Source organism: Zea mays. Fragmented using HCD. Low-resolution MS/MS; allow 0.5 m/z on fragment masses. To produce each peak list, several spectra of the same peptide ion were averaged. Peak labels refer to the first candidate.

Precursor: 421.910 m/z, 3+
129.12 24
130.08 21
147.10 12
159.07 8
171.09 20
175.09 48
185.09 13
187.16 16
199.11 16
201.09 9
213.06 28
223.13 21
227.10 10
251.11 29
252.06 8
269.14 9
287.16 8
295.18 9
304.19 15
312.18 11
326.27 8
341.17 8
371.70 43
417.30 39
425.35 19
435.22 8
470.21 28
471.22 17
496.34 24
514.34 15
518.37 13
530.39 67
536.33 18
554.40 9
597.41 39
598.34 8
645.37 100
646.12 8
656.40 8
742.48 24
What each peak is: 175.09 [y1]; 223.13 [a2]; 227.10 [b4²⁺]; 251.11 [b2]; 295.18 [y2-NH3]; 312.18 [y2]; 425.35 [y3]; 435.22 [b4-H2O]; 496.34 [y4]; 536.33 [b5-H2O or b10-H2O²⁺]; 554.40 [b5]; 597.41 [y5]; 598.34 [y5 iso1]
Top candidate: HITTTITALHR
P(correct): 99%
Other candidates: none found
Share of listed intensity explained: 30% | Residues whose order the peaks leave open: H1-I2